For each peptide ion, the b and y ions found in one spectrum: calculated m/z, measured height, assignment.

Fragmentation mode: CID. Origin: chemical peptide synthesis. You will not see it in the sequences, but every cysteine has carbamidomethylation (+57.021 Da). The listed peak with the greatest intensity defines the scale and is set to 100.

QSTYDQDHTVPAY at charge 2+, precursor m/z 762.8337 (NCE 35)
mz = 253.118 | rel_int = 2 | annotation = y2
mz = 350.171 | rel_int = 100 | annotation = y3
mz = 449.239 | rel_int = 2 | annotation = y4
mz = 588.252 | rel_int = 3 | annotation = b10(2+)
mz = 595.236 | rel_int = 4 | annotation = b5
mz = 636.778 | rel_int = 2 | annotation = b11(2+)
mz = 655.288 | rel_int = 2 | annotation = y11(2+)
mz = 672.297 | rel_int = 30 | annotation = b12(2+)
mz = 687.346 | rel_int = 3 | annotation = y6
mz = 802.373 | rel_int = 2 | annotation = y7
mz = 838.321 | rel_int = 1 | annotation = b7
mz = 930.432 | rel_int = 7 | annotation = y8
mz = 1045.458 | rel_int = 4 | annotation = y9
mz = 1076.428 | rel_int = 1 | annotation = b9
mz = 1175.496 | rel_int = 100 | annotation = b10
mz = 1208.522 | rel_int = 2 | annotation = y10
mz = 1309.570 | rel_int = 4 | annotation = y11

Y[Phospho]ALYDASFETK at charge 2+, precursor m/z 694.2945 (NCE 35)
mz = 248.160 | rel_int = 4 | annotation = y2
mz = 315.074 | rel_int = 33 | annotation = b2
mz = 377.203 | rel_int = 6 | annotation = y3
mz = 428.158 | rel_int = 46 | annotation = b3
mz = 524.271 | rel_int = 15 | annotation = y4
mz = 537.261 | rel_int = 7 | annotation = y9(2+)
mz = 591.221 | rel_int = 26 | annotation = b4
mz = 611.304 | rel_int = 32 | annotation = y5
mz = 682.341 | rel_int = 26 | annotation = y6
mz = 706.248 | rel_int = 6 | annotation = b5
mz = 777.286 | rel_int = 17 | annotation = b6
mz = 797.368 | rel_int = 90 | annotation = y7
mz = 864.318 | rel_int = 6 | annotation = b7
mz = 960.431 | rel_int = 100 | annotation = y8
mz = 1011.386 | rel_int = 6 | annotation = b8
mz = 1073.515 | rel_int = 39 | annotation = y9
mz = 1140.429 | rel_int = 10 | annotation = b9
mz = 1144.552 | rel_int = 1 | annotation = y10
mz = 1241.476 | rel_int = 9 | annotation = b10

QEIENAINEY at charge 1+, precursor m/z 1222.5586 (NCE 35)
mz = 371.193 | rel_int = 3 | annotation = b3
mz = 425.167 | rel_int = 6 | annotation = y3
mz = 500.235 | rel_int = 6 | annotation = b4
mz = 538.251 | rel_int = 6 | annotation = y4
mz = 609.288 | rel_int = 6 | annotation = y5
mz = 614.278 | rel_int = 10 | annotation = b5
mz = 685.315 | rel_int = 26 | annotation = b6
mz = 723.331 | rel_int = 19 | annotation = y6
mz = 798.399 | rel_int = 58 | annotation = b7
mz = 852.373 | rel_int = 16 | annotation = y7
mz = 912.442 | rel_int = 26 | annotation = b8
mz = 965.457 | rel_int = 19 | annotation = y8
mz = 1041.485 | rel_int = 100 | annotation = b9

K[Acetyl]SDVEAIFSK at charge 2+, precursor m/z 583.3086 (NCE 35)
mz = 234.145 | rel_int = 15 | annotation = y2
mz = 258.145 | rel_int = 26 | annotation = b2
mz = 373.172 | rel_int = 29 | annotation = b3
mz = 381.213 | rel_int = 94 | annotation = y3
mz = 454.740 | rel_int = 2 | annotation = y8(2+)
mz = 466.740 | rel_int = 2 | annotation = b8(2+)
mz = 472.240 | rel_int = 20 | annotation = b4
mz = 494.297 | rel_int = 27 | annotation = y4
mz = 565.334 | rel_int = 41 | annotation = y5
mz = 601.283 | rel_int = 9 | annotation = b5
mz = 672.320 | rel_int = 18 | annotation = b6
mz = 694.377 | rel_int = 66 | annotation = y6
mz = 785.404 | rel_int = 40 | annotation = b7
mz = 793.445 | rel_int = 32 | annotation = y7
mz = 908.472 | rel_int = 100 | annotation = y8
mz = 932.472 | rel_int = 15 | annotation = b8
mz = 995.504 | rel_int = 34 | annotation = y9
mz = 1019.504 | rel_int = 4 | annotation = b9

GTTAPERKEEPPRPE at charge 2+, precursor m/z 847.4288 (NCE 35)
mz = 401.214 | rel_int = 3 | annotation = y3
mz = 498.267 | rel_int = 3 | annotation = y4
mz = 569.304 | rel_int = 20 | annotation = y9(2+)
mz = 595.320 | rel_int = 100 | annotation = y5
mz = 682.352 | rel_int = 8 | annotation = y11(2+)
mz = 713.358 | rel_int = 5 | annotation = b7
mz = 717.870 | rel_int = 7 | annotation = y12(2+)
mz = 724.362 | rel_int = 14 | annotation = y6
mz = 725.376 | rel_int = 45 | annotation = b13(2+)
mz = 768.394 | rel_int = 3 | annotation = y13(2+)
mz = 773.902 | rel_int = 6 | annotation = b14(2+)
mz = 818.918 | rel_int = 3 | annotation = y14(2+)
mz = 841.453 | rel_int = 3 | annotation = b8
mz = 970.495 | rel_int = 26 | annotation = b9
mz = 981.500 | rel_int = 8 | annotation = y8
mz = 1099.538 | rel_int = 98 | annotation = b10
mz = 1196.591 | rel_int = 2 | annotation = b11

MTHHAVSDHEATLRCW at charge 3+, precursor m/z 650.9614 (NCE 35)
mz = 365.128 | rel_int = 4 | annotation = y2
mz = 370.154 | rel_int = 7 | annotation = b3
mz = 507.213 | rel_int = 7 | annotation = b4
mz = 508.722 | rel_int = 20 | annotation = b9(2+)
mz = 521.229 | rel_int = 11 | annotation = y3
mz = 536.753 | rel_int = 22 | annotation = y8(2+)
mz = 578.250 | rel_int = 9 | annotation = b5
mz = 594.267 | rel_int = 6 | annotation = y9(2+)
mz = 608.762 | rel_int = 11 | annotation = b11(2+)
mz = 634.313 | rel_int = 11 | annotation = y4
mz = 637.783 | rel_int = 6 | annotation = y10(2+)
mz = 659.286 | rel_int = 4 | annotation = b12(2+)
mz = 677.319 | rel_int = 7 | annotation = b6
mz = 687.317 | rel_int = 9 | annotation = y11(2+)
mz = 715.828 | rel_int = 2 | annotation = b13(2+)
mz = 722.836 | rel_int = 46 | annotation = y12(2+)
mz = 735.361 | rel_int = 28 | annotation = y5
mz = 791.365 | rel_int = 100 | annotation = y13(2+)
mz = 793.878 | rel_int = 9 | annotation = b14(2+)
mz = 806.398 | rel_int = 61 | annotation = y6
mz = 859.894 | rel_int = 24 | annotation = y14(2+)
mz = 873.894 | rel_int = 6 | annotation = b15(2+)
mz = 879.378 | rel_int = 17 | annotation = b8
mz = 910.418 | rel_int = 11 | annotation = y15(2+)
mz = 935.440 | rel_int = 28 | annotation = y7
mz = 1072.499 | rel_int = 4 | annotation = y8

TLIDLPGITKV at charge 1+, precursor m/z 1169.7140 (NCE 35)
mz = 347.229 | rel_int = 2 | annotation = y3
mz = 443.250 | rel_int = 4 | annotation = b4
mz = 460.313 | rel_int = 2 | annotation = y4
mz = 517.334 | rel_int = 3 | annotation = y5
mz = 556.334 | rel_int = 5 | annotation = b5
mz = 614.387 | rel_int = 100 | annotation = y6
mz = 710.408 | rel_int = 14 | annotation = b7
mz = 727.471 | rel_int = 69 | annotation = y7
mz = 823.492 | rel_int = 18 | annotation = b8
mz = 842.498 | rel_int = 15 | annotation = y8
mz = 924.540 | rel_int = 12 | annotation = b9
mz = 955.582 | rel_int = 9 | annotation = y9
mz = 1052.635 | rel_int = 7 | annotation = b10

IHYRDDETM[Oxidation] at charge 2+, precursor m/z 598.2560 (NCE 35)
mz = 251.150 | rel_int = 42 | annotation = b2
mz = 267.101 | rel_int = 14 | annotation = y2
mz = 396.144 | rel_int = 4 | annotation = y3
mz = 400.688 | rel_int = 5 | annotation = b6(2+)
mz = 414.214 | rel_int = 11 | annotation = b3
mz = 465.209 | rel_int = 9 | annotation = b7(2+)
mz = 511.170 | rel_int = 3 | annotation = y4
mz = 515.733 | rel_int = 31 | annotation = b8(2+)
mz = 541.714 | rel_int = 91 | annotation = y8(2+)
mz = 570.315 | rel_int = 11 | annotation = b4
mz = 626.197 | rel_int = 2 | annotation = y5
mz = 685.342 | rel_int = 12 | annotation = b5
mz = 782.299 | rel_int = 13 | annotation = y6
mz = 800.369 | rel_int = 19 | annotation = b6
mz = 929.411 | rel_int = 27 | annotation = b7
mz = 945.362 | rel_int = 100 | annotation = y7
mz = 1030.459 | rel_int = 30 | annotation = b8
mz = 1082.421 | rel_int = 2 | annotation = y8

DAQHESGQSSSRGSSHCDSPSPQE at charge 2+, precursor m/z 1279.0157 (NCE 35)
mz = 373.172 | rel_int = 9 | annotation = y3
mz = 452.189 | rel_int = 4 | annotation = b4
mz = 460.204 | rel_int = 16 | annotation = y4
mz = 557.257 | rel_int = 8 | annotation = y5
mz = 581.231 | rel_int = 13 | annotation = b5
mz = 644.289 | rel_int = 45 | annotation = y6
mz = 668.263 | rel_int = 13 | annotation = b6
mz = 707.801 | rel_int = 3 | annotation = b14(2+)
mz = 853.344 | rel_int = 11 | annotation = b8
mz = 899.862 | rel_int = 7 | annotation = b17(2+)
mz = 916.877 | rel_int = 5 | annotation = y17(2+)
mz = 919.346 | rel_int = 7 | annotation = y8
mz = 940.375 | rel_int = 6 | annotation = b9
mz = 957.375 | rel_int = 9 | annotation = b18(2+)
mz = 988.904 | rel_int = 3 | annotation = y19(2+)
mz = 1000.891 | rel_int = 7 | annotation = b19(2+)
mz = 1027.408 | rel_int = 2 | annotation = b10
mz = 1053.425 | rel_int = 6 | annotation = y20(2+)
mz = 1056.405 | rel_int = 17 | annotation = y9
mz = 1092.933 | rel_int = 41 | annotation = b21(2+)
mz = 1114.440 | rel_int = 2 | annotation = b11
mz = 1121.954 | rel_int = 22 | annotation = y21(2+)
mz = 1141.460 | rel_int = 2 | annotation = b22(2+)
mz = 1143.437 | rel_int = 8 | annotation = y10
mz = 1185.984 | rel_int = 6 | annotation = y22(2+)
mz = 1205.489 | rel_int = 45 | annotation = b23(2+)
mz = 1221.502 | rel_int = 77 | annotation = y23(2+)
mz = 1230.469 | rel_int = 30 | annotation = y11
mz = 1270.541 | rel_int = 4 | annotation = b12
mz = 1287.491 | rel_int = 2 | annotation = y12
mz = 1327.562 | rel_int = 4 | annotation = b13
mz = 1414.594 | rel_int = 8 | annotation = b14
mz = 1443.592 | rel_int = 6 | annotation = y13
mz = 1501.626 | rel_int = 4 | annotation = b15
mz = 1530.624 | rel_int = 6 | annotation = y14
mz = 1617.656 | rel_int = 8 | annotation = y15
mz = 1638.685 | rel_int = 30 | annotation = b16
mz = 1704.688 | rel_int = 16 | annotation = y16
mz = 1798.716 | rel_int = 8 | annotation = b17
mz = 1889.768 | rel_int = 8 | annotation = y18
mz = 1913.743 | rel_int = 100 | annotation = b18
mz = 1976.800 | rel_int = 16 | annotation = y19

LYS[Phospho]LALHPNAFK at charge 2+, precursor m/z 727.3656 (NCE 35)
mz = 277.155 | rel_int = 5 | annotation = b2
mz = 294.181 | rel_int = 6 | annotation = y2
mz = 357.190 | rel_int = 1 | annotation = y6(2+)
mz = 365.218 | rel_int = 6 | annotation = y3
mz = 413.732 | rel_int = 3 | annotation = y7(2+)
mz = 444.153 | rel_int = 7 | annotation = b3
mz = 449.251 | rel_int = 2 | annotation = y8(2+)
mz = 479.261 | rel_int = 8 | annotation = y4
mz = 488.239 | rel_int = 1 | annotation = b8(2+)
mz = 505.793 | rel_int = 11 | annotation = y9(2+)
mz = 557.237 | rel_int = 2 | annotation = b4
mz = 576.314 | rel_int = 100 | annotation = y5
mz = 580.779 | rel_int = 1 | annotation = b10(2+)
mz = 589.292 | rel_int = 24 | annotation = y10(2+)
mz = 628.274 | rel_int = 7 | annotation = b5
mz = 654.313 | rel_int = 3 | annotation = b11(2+)
mz = 670.824 | rel_int = 7 | annotation = y11(2+)
mz = 713.373 | rel_int = 58 | annotation = y6
mz = 826.457 | rel_int = 37 | annotation = y7
mz = 878.417 | rel_int = 38 | annotation = b7
mz = 897.494 | rel_int = 38 | annotation = y8
mz = 1010.578 | rel_int = 28 | annotation = y9
mz = 1089.513 | rel_int = 2 | annotation = b9
mz = 1160.550 | rel_int = 4 | annotation = b10
mz = 1177.577 | rel_int = 4 | annotation = y10
mz = 1307.618 | rel_int = 9 | annotation = b11

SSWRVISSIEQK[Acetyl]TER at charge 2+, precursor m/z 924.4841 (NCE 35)
mz = 304.162 | rel_int = 3 | annotation = y2
mz = 361.151 | rel_int = 1 | annotation = b3
mz = 405.209 | rel_int = 5 | annotation = y3
mz = 517.252 | rel_int = 24 | annotation = b4
mz = 573.301 | rel_int = 2 | annotation = b10(2+)
mz = 575.315 | rel_int = 13 | annotation = y4
mz = 616.320 | rel_int = 13 | annotation = b5
mz = 616.828 | rel_int = 1 | annotation = y10(2+)
mz = 637.330 | rel_int = 2 | annotation = b11(2+)
mz = 666.362 | rel_int = 3 | annotation = y11(2+)
mz = 703.373 | rel_int = 71 | annotation = y5
mz = 722.383 | rel_int = 4 | annotation = b12(2+)
mz = 729.404 | rel_int = 27 | annotation = b6
mz = 744.412 | rel_int = 7 | annotation = y12(2+)
mz = 772.907 | rel_int = 4 | annotation = b13(2+)
mz = 816.436 | rel_int = 14 | annotation = b7
mz = 832.416 | rel_int = 29 | annotation = y6
mz = 837.428 | rel_int = 16 | annotation = b14(2+)
mz = 880.968 | rel_int = 9 | annotation = y14(2+)
mz = 903.468 | rel_int = 26 | annotation = b8
mz = 945.500 | rel_int = 19 | annotation = y7
mz = 1016.552 | rel_int = 22 | annotation = b9
mz = 1032.532 | rel_int = 40 | annotation = y8
mz = 1119.564 | rel_int = 100 | annotation = y9
mz = 1145.595 | rel_int = 96 | annotation = b10
mz = 1232.648 | rel_int = 79 | annotation = y10
mz = 1273.654 | rel_int = 23 | annotation = b11
mz = 1331.717 | rel_int = 63 | annotation = y11
mz = 1443.759 | rel_int = 21 | annotation = b12
mz = 1544.807 | rel_int = 7 | annotation = b13
mz = 1673.897 | rel_int = 48 | annotation = y13

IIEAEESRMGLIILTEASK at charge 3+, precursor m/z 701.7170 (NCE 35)
mz = 227.175 | rel_int = 8 | annotation = b2
mz = 234.145 | rel_int = 4 | annotation = y2
mz = 305.182 | rel_int = 2 | annotation = y3
mz = 324.682 | rel_int = 2 | annotation = y6(2+)
mz = 356.218 | rel_int = 4 | annotation = b3
mz = 381.224 | rel_int = 6 | annotation = y7(2+)
mz = 427.255 | rel_int = 6 | annotation = b4
mz = 434.225 | rel_int = 26 | annotation = y4
mz = 437.766 | rel_int = 12 | annotation = y8(2+)
mz = 464.740 | rel_int = 8 | annotation = b8(2+)
mz = 494.308 | rel_int = 4 | annotation = y9(2+)
mz = 522.819 | rel_int = 2 | annotation = y10(2+)
mz = 530.261 | rel_int = 2 | annotation = b9(2+)
mz = 535.272 | rel_int = 44 | annotation = y5
mz = 556.298 | rel_int = 5 | annotation = b5
mz = 558.771 | rel_int = 21 | annotation = b10(2+)
mz = 588.339 | rel_int = 24 | annotation = y11(2+)
mz = 615.313 | rel_int = 68 | annotation = b11(2+)
mz = 648.356 | rel_int = 54 | annotation = y6
mz = 666.389 | rel_int = 32 | annotation = y12(2+)
mz = 671.855 | rel_int = 100 | annotation = b12(2+)
mz = 685.340 | rel_int = 32 | annotation = b6
mz = 709.905 | rel_int = 6 | annotation = y13(2+)
mz = 728.397 | rel_int = 52 | annotation = b13(2+)
mz = 761.440 | rel_int = 78 | annotation = y7
mz = 772.372 | rel_int = 4 | annotation = b7
mz = 774.427 | rel_int = 11 | annotation = y14(2+)
mz = 784.939 | rel_int = 18 | annotation = b14(2+)
mz = 835.463 | rel_int = 40 | annotation = b15(2+)
mz = 838.948 | rel_int = 5 | annotation = y15(2+)
mz = 874.524 | rel_int = 38 | annotation = y8
mz = 899.985 | rel_int = 7 | annotation = b16(2+)
mz = 928.473 | rel_int = 8 | annotation = b8
mz = 935.503 | rel_int = 11 | annotation = b17(2+)
mz = 938.988 | rel_int = 39 | annotation = y17(2+)
mz = 979.019 | rel_int = 15 | annotation = b18(2+)
mz = 987.608 | rel_int = 10 | annotation = y9
mz = 995.530 | rel_int = 11 | annotation = y18(2+)
mz = 1044.630 | rel_int = 6 | annotation = y10
mz = 1059.514 | rel_int = 2 | annotation = b9
mz = 1116.535 | rel_int = 13 | annotation = b10
mz = 1175.670 | rel_int = 3 | annotation = y11
mz = 1229.620 | rel_int = 19 | annotation = b11
mz = 1342.703 | rel_int = 7 | annotation = b12

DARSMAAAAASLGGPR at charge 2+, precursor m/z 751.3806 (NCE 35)
mz = 586.331 | rel_int = 1 | annotation = y6
mz = 615.798 | rel_int = 1 | annotation = b14(2+)
mz = 657.368 | rel_int = 2 | annotation = y7
mz = 658.349 | rel_int = 3 | annotation = y14(2+)
mz = 693.867 | rel_int = 100 | annotation = y15(2+)
mz = 728.405 | rel_int = 3 | annotation = y8
mz = 799.442 | rel_int = 3 | annotation = y9
mz = 845.393 | rel_int = 1 | annotation = b9
mz = 870.479 | rel_int = 4 | annotation = y10
mz = 916.431 | rel_int = 1 | annotation = b10
mz = 941.516 | rel_int = 4 | annotation = y11
mz = 1003.463 | rel_int = 1 | annotation = b11
mz = 1072.557 | rel_int = 2 | annotation = y12
mz = 1116.547 | rel_int = 2 | annotation = b12
mz = 1159.589 | rel_int = 5 | annotation = y13
mz = 1230.590 | rel_int = 2 | annotation = b14

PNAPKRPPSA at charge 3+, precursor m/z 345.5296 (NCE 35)
mz = 177.087 | rel_int = 3 | annotation = y2
mz = 212.103 | rel_int = 13 | annotation = b2
mz = 254.648 | rel_int = 3 | annotation = b5(2+)
mz = 274.140 | rel_int = 3 | annotation = y3
mz = 283.140 | rel_int = 9 | annotation = b3
mz = 328.198 | rel_int = 12 | annotation = y6(2+)
mz = 332.698 | rel_int = 21 | annotation = b6(2+)
mz = 371.193 | rel_int = 16 | annotation = y4
mz = 376.724 | rel_int = 23 | annotation = y7(2+)
mz = 380.193 | rel_int = 3 | annotation = b4
mz = 381.224 | rel_int = 3 | annotation = b7(2+)
mz = 412.243 | rel_int = 45 | annotation = y8(2+)
mz = 429.751 | rel_int = 4 | annotation = b8(2+)
mz = 469.264 | rel_int = 100 | annotation = y9(2+)
mz = 473.267 | rel_int = 46 | annotation = b9(2+)
mz = 508.288 | rel_int = 2 | annotation = b5
mz = 527.294 | rel_int = 7 | annotation = y5
mz = 664.389 | rel_int = 2 | annotation = b6
mz = 752.441 | rel_int = 2 | annotation = y7